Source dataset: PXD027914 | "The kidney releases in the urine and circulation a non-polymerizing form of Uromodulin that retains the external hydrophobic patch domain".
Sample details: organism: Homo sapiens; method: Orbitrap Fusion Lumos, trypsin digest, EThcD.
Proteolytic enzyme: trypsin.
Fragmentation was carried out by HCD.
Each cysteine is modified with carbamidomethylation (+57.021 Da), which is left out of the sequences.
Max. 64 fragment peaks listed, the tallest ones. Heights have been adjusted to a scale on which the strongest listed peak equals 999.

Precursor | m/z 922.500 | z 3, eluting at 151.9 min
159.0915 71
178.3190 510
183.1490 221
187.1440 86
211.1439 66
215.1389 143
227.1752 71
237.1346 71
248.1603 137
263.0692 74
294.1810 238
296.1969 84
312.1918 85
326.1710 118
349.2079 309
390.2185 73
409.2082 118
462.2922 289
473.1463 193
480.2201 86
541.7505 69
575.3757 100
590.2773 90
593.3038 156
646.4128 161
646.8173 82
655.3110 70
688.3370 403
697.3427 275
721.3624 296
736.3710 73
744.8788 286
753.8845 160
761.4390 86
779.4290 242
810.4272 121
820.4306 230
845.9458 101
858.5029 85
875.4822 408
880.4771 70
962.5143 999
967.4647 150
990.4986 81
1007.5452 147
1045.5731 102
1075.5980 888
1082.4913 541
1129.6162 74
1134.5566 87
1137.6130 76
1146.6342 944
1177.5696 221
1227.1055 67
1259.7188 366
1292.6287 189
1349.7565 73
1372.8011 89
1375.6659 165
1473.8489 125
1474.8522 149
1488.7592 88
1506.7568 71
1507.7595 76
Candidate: VHNELQVM[+15.9949]DPITLLAISNDALLTTK
Estimated confidence: 99%
Formula: C121H205N31O40S; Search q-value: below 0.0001; Observed mass: 2764.478 Da
Fragment matches: {"y9": 962.5143, "y11": 1146.6342, "y10": 1075.5980, "b9": 1082.4913, "y8": 875.4822, "b12-H2O²⁺": 688.3370, "y12": 1259.7188, "y3": 349.2079, "b6": 721.3624, "y4": 462.2922, "b13-H2O²⁺": 744.8788, "b12²⁺": 697.3427, "int PIT-H2O": 294.1810, "b7": 820.4306, "int PI-CO": 183.1490, "b11": 1292.6287, "b12-H2O": 1375.6659, "y6": 646.4128, "b13²⁺": 753.8845, "b5": 593.3038, "b8": 967.4647, "y14 isotope": 1474.8522, "int IT": 215.1389, "y2": 248.1603, "y14": 1473.8489, "b14²⁺": 810.4272, "int DPI": 326.1710, "b15²⁺": 845.9458, "y5": 575.3757, "b10²⁺": 590.2773, "y13": 1372.8011, "b13-H2O": 1488.7592, "int IT-CO": 187.1440, "b4": 480.2201, "y7": 761.4390, "int PIT": 312.1918, "b11²⁺": 646.8173, "b13 isotope": 1507.7595, "y11-NH3": 1129.6162, "int M[+15.9949]D": 263.0692, "b2": 237.1346, "b13": 1506.7568, "int LL": 227.1752, "b9²⁺": 541.7505, "int PI": 211.1439}